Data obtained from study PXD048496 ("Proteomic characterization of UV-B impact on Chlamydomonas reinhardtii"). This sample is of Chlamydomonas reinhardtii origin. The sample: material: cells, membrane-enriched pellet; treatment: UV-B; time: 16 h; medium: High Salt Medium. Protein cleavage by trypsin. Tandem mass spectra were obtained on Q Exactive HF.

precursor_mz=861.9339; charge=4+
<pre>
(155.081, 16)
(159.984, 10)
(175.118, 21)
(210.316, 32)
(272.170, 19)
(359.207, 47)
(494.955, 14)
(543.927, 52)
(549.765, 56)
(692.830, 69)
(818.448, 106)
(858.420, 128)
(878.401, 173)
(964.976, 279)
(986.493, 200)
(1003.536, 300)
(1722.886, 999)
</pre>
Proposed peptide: RAAEYM(ox)THAPLGSLNSVGGVATEINAVNFVSPR [toss-up, 60%]
Precursor neutral mass: 3443.706 Da
Annotated peaks: 1722.886 prec++, 1003.536 y9, 964.976 b19++, 986.493 y9-NH3, 858.420 b16++, 818.448 y7, 692.830 b13-NH3++, 359.207 y3, 175.118 y1, 272.170 y2